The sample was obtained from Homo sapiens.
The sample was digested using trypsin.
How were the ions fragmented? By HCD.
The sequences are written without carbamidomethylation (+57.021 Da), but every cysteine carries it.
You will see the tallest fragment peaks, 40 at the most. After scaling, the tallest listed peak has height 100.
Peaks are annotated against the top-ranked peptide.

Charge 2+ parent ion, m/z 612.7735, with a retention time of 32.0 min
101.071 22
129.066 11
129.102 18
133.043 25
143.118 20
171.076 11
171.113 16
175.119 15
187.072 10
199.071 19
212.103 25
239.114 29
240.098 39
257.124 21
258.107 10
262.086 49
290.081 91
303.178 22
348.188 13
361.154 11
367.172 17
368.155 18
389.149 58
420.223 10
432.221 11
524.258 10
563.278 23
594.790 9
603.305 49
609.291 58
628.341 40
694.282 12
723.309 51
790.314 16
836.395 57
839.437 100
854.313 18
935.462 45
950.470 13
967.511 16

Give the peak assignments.
mz,ion
101.071,immonium Q
129.102,y1-H2O+
133.043,a1+
262.086,a2+
290.081,b2+
348.188,y3+
361.154,a3+
389.149,b3+
563.278,y5+
723.309,y6+
836.395,y7+
935.462,y8+

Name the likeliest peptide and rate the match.
CEVLCSQSNK
Confidence: high, 99%

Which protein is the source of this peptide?
Transmembrane 9 superfamily member 4 (TM9SF4, Q92544), residues 100 to 109.